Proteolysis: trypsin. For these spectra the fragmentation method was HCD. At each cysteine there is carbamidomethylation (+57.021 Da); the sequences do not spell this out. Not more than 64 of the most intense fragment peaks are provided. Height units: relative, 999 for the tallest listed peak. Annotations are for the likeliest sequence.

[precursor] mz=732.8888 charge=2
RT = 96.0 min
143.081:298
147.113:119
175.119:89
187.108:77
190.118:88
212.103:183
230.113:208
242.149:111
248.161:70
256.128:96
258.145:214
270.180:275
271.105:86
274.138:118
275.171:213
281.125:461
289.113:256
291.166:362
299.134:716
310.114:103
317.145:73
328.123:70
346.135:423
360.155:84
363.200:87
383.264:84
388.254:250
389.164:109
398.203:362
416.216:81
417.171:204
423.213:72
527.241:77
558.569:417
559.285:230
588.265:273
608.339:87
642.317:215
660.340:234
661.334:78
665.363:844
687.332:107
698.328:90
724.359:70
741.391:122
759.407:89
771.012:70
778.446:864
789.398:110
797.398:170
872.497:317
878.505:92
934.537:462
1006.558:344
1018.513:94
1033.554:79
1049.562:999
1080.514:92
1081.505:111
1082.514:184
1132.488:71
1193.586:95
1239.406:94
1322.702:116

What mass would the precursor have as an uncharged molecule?
M = (m/z − 1.00728) × 2 = 1463.763 Da.

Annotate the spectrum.
* 147.11 = y1
* 275.17 = y2
* 388.25 = y3
* 608.34 = y5
* 665.36 = y6
* 778.45 = y7
* 934.54 = y9
* 1049.56 = y10
* 1322.70 = y13
* 143.08 = b1
* 230.11 = b2
* 317.15 = b3
* 416.22 = b4
* 588.27 = b6
* 687.33 = b7
* 258.15 = y2-NH3
* 212.10 = b2-H2O
* 299.13 = b3-H2O
* 398.20 = b4-H2O
* 187.11 = internal SV
* 242.15 = internal IQ
* 256.13 = internal SSV-H2O
* 270.18 = internal GVL
* 274.14 = internal SSV
* 389.16 = internal SSVD

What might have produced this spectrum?
(carb)-VSSVDGVLGGYIQK
Certainty: 0.99
Next best: none

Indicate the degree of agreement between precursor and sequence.
Calculated m/z: 732.8883; error: +0.7 ppm.

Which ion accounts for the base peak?
The identity of the m/z 1049.562 peak is y10: the last 10 residues (DGVLGGYIQK), charge 1+.

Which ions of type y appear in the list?
y1, y2, y3, y5, y6, y7, y9, y10 and y13.

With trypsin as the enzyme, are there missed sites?
Zero.